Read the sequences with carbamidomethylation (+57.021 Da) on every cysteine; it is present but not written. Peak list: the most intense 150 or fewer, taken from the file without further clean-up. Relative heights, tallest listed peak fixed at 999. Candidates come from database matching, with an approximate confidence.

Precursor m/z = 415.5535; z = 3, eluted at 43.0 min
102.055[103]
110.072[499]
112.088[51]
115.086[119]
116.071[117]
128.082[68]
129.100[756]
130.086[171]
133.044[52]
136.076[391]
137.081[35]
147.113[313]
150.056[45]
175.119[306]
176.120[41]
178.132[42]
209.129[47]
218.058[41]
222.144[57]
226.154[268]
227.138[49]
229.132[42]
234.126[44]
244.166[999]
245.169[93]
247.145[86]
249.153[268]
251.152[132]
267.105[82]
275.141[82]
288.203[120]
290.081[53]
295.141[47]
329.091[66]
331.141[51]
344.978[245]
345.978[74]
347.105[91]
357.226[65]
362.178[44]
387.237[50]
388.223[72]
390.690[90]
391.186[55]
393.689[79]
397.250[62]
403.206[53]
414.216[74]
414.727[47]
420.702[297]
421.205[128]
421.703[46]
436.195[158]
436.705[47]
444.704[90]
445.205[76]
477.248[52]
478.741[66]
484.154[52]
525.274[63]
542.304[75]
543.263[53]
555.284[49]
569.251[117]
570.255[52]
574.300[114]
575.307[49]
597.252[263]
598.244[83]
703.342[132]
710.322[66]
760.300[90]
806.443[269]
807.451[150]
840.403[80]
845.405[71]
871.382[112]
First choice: KYLHECGLPK 0.99
Theoretical neutral mass: 1243.6383 Da
Precursor error: +0.3 ppm
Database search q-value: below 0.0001
Organism: Streptococcus pneumoniae
Measured neutral mass: 1243.639 Da
Peaks accounted for: 102.055 (imm(E)); 110.072 (imm(H)); 129.100 (y_1-H2O); 130.086 (y_1-NH3); 133.044 (imm(C(cam))); 136.076 (imm(Y)); 137.081 (imm(Y) isotope); 147.113 (y_1); 218.058 (int CG); 226.154 (y_2-H2O); 227.138 (y_2-NH3); 244.166 (y_2); 245.169 (y_2 isotope); 251.152 (int LH); 275.141 (b_2-NH3); 290.081 (int EC); 331.141 (int CGL); 387.237 (b_3-H2O); 388.223 (b_3-NH3); 397.250 (y_4-NH3); 414.216 (int YLH); 420.702 (y_7++); 421.205 (y_7++ isotope); 421.703 (y_7++ 2nd isotope); 436.195 (b_7-NH3++); 444.704 (b_7++); 445.205 (b_7++ isotope); 477.248 (y_8++); 525.274 (b_4-NH3); 542.304 (b_4); 574.300 (y_5); 575.307 (y_5 isotope); 703.342 (y_6); 840.403 (y_7); 871.382 (b_7-NH3)

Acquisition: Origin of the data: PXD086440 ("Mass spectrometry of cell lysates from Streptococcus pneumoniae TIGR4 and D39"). Species in the dataset: Streptococcus pneumoniae TIGR4 and Streptococcus pneumoniae D39. The sample: strain: TIGR4; genotype: wild type; material: cell lysate; extract: size-exclusion fractions 4-5, >10 kDa, SDS-PAGE band. Digestion of the proteins employed trypsin. The mass spectrometer used for acquisition was Q Exactive HF.